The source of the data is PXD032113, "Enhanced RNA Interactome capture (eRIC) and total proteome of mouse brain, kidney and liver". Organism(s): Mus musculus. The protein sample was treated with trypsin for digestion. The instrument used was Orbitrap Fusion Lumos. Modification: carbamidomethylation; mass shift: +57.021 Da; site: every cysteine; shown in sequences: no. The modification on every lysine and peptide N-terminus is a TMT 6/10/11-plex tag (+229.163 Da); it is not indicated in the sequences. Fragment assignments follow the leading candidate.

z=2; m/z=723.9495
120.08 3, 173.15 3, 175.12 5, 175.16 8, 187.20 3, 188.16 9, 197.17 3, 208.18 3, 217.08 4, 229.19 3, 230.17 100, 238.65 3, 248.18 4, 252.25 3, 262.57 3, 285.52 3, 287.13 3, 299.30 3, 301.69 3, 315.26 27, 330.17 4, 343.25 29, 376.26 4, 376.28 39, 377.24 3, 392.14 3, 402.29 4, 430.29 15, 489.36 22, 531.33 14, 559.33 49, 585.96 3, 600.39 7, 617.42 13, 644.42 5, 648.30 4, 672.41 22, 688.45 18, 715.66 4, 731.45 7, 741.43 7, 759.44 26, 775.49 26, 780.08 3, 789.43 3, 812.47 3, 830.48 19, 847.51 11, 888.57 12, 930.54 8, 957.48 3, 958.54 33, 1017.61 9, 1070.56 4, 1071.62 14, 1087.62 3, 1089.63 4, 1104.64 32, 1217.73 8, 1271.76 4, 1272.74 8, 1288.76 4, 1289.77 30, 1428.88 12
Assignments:
376.28 y1
489.36 y2
617.42 y3
688.45 y4
775.49 y5
888.57 y6
1017.61 y7
1104.64 y8
343.25 b1
430.29 b2
559.33 b3
672.41 b4
759.44 b5
830.48 b6
958.54 b7
1071.62 b8
600.39 y3-NH3
1087.62 y8-NH3
741.43 b5-H2O
812.47 b6-H2O
315.26 a1
402.29 a2
531.33 a3
644.42 a4
731.45 a5
930.54 a7
217.08 int. SE
287.13 int. SAQ
330.17 int. SEL
230.17 tag ion
Leading candidate: LSELSAQLK (secure, 99%)
Mods: only the fixed ones
Molecular formula: C59[13C]8H117N13[15N]2O19
Mass error: -1.0 ppm
Explained intensity: 77%
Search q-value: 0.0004
Protein: Golgin subfamily A member 4 (Golga4, Q91VW5)
Neutral mass: 1445.884 Da